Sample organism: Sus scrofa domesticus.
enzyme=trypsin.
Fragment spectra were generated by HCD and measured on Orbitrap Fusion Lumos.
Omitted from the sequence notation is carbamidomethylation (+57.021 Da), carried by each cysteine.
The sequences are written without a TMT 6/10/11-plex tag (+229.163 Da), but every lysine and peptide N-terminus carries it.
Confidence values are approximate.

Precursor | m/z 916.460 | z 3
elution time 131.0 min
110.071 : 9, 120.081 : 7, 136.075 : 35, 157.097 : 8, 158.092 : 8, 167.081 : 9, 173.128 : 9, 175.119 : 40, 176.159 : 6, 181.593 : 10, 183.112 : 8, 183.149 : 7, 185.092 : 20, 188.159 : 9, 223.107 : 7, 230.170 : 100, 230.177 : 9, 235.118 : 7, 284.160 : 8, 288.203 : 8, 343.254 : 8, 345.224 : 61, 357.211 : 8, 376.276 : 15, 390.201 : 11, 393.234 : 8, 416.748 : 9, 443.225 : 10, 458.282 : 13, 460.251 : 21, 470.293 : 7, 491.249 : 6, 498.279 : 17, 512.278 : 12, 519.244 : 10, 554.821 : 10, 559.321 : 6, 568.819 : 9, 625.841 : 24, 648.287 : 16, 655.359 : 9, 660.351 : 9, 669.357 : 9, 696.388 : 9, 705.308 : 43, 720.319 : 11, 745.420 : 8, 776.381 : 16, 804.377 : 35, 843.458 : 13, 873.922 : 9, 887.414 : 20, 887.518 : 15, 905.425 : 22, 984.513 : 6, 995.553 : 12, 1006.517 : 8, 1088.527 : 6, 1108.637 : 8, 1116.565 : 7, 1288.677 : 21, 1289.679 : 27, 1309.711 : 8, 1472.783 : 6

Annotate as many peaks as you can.
y1 175.12
y3 345.22
y4 460.25
y5 559.32
y7 745.42
y10 1116.57
b4^2 357.21
b6^2 512.28
b7^2 568.82
b8^2 625.84
b9^2 669.36
b12^2 873.92
y1-NH3 158.09
y4-NH3 443.23
y9-NH3 984.51
b2-NH3 470.29
b4-NH3 696.39
b5-NH3 843.46
b6-NH3 1006.52
b9-H2O^2 660.35
imm F 120.08
imm Y 136.08
intact tag 230.17

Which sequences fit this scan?
1. TRPEFYLNSYMDQQSVVN[Deamidated]AVR | 0.99

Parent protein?
Collagen alpha-3(VI) chain (COL6A3, A0A8D0XST9), residues 1075 to 1095; it is shared, with other genes numbering 97.